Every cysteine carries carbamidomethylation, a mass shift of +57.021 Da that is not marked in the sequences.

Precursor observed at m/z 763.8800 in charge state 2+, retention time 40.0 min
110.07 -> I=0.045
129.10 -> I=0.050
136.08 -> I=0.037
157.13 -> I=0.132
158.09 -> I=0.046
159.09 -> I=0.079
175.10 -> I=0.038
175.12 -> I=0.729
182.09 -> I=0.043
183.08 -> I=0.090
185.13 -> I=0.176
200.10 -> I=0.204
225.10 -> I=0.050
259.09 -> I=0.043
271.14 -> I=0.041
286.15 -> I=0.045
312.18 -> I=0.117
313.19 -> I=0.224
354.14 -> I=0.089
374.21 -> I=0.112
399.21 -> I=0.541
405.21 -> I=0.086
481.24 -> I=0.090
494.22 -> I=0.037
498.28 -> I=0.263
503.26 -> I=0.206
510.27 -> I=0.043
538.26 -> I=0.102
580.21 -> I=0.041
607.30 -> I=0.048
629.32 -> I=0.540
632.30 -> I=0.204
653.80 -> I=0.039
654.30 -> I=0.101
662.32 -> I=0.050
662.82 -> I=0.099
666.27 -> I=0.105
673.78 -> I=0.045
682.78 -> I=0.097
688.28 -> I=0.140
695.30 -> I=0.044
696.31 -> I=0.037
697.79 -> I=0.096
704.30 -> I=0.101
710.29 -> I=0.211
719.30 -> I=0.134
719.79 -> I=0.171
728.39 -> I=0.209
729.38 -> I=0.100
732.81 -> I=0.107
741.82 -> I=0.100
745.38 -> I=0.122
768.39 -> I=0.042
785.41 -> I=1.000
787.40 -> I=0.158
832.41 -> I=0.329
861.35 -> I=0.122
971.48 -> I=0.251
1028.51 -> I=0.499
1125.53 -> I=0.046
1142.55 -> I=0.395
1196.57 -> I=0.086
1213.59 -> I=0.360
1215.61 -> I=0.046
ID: LAQANGWGVMVSHR at M+1 (confidence 0.80) / LAQ(+0.98)ANGWGVMVSHR (confidence 0.05)
A deamidated peptide is hard to tell from a heavier isotope of the unmodified one.
Protein: Alpha-enolase (ENO1, P06733)
Organism: Homo sapiens
Observed mass: 1525.745 Da (M+1 peak)
Annotation, assuming the first: imm(H) = 110.07, a2 = 157.13, y1-NH3 = 158.09, imm(W) = 159.09, y1 = 175.12, b2 = 185.13, int(AQ) = 200.10, int(SH) = 225.10, int(AQA) = 271.14, y2 = 312.18, b3 = 313.19, y3 = 399.21, b5-NH3 = 481.24, b6-NH3 = 538.26, y11^2 = 607.30, y5 = 629.32, y12-H2O^2 = 662.32, y12-NH3^2 = 662.82, y6 = 728.39, y7-NH3 = 768.39, y7 = 785.41, y8 = 971.48, y10-NH3 = 1125.53, y10 = 1142.55, b12-H2O = 1196.57, y11 = 1213.59

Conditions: Origin (species): Homo sapiens. Enzyme: trypsin. Fragmentation | HCD.